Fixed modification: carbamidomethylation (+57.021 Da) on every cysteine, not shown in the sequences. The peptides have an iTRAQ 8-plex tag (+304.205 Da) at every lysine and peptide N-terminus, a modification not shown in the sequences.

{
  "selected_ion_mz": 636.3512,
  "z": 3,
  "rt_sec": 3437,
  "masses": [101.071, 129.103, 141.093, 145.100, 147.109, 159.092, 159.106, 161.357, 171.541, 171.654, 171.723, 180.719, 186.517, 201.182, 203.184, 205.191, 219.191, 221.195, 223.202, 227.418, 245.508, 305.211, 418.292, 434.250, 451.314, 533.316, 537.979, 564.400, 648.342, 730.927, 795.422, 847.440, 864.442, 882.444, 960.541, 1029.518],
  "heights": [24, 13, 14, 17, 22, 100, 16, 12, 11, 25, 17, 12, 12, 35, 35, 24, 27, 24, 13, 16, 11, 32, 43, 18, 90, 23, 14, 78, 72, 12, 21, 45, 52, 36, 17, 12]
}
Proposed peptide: IDDFSFQWLK
Confidence in the match: confident
Molecular formula: C77[13C]14H135N19[15N]2O23; Calculated mass: 1906.0450 Da; Explained intensity: 56%; Bond coverage: 8 of 9; Neutral mass: 1906.032 Da; Residues whose order the peaks leave open: Q7-W8
Interpreted peaks: 101.071 [immonium Q], 159.092 [immonium W], 305.211 [intact tag], 418.292 [b1], 451.314 [y1], 533.316 [b2], 564.400 [y2], 648.342 [b3], 795.422 [b4], 864.442 [b5-18], 882.444 [b5], 1029.518 [b6]

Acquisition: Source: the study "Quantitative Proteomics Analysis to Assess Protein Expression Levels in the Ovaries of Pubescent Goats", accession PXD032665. Origin (species): Capra hircus. Sample details: strain: Anhui white goat; material: ovary; itraq mix: prepubertal and pubertal ovaries. Enzyme used for proteolysis: trypsin. The peptides were measured on Q Exactive HF.